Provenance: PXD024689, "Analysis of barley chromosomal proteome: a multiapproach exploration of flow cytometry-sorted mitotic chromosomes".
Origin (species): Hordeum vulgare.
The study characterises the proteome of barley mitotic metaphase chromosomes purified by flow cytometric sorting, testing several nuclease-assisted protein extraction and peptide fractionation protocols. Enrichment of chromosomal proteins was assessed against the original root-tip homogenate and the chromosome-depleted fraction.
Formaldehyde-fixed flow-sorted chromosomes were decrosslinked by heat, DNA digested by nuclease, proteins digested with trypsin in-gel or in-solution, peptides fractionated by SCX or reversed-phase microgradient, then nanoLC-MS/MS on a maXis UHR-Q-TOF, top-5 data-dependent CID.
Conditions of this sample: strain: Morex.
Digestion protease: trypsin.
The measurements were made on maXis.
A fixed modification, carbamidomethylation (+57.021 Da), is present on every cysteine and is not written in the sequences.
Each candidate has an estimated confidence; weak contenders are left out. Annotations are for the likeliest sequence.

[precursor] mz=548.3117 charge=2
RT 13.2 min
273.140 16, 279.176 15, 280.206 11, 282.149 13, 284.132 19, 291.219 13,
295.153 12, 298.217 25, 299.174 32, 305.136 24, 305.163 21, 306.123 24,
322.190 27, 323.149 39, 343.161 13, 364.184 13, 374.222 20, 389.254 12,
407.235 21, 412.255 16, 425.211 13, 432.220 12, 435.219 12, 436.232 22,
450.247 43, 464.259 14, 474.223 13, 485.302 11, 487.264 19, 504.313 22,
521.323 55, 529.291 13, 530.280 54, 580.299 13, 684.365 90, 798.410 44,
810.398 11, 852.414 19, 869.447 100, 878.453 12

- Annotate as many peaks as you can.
  - b3-H2O, 280.206
- b3, 298.217
- int. LAN, 299.174
- y2-NH3, 305.163
- y2, 322.190
- int. ANH, 323.149
- b4, 412.255
- y7++, 435.219
- int. LANH, 436.232
- y3, 450.247
- y4-H2O, 529.291
- y4-NH3, 530.280
- y5, 684.365
- y6, 798.410
- y7-NH3, 852.414
- y7, 869.447

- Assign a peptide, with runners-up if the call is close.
  LLANHPQFR (98%)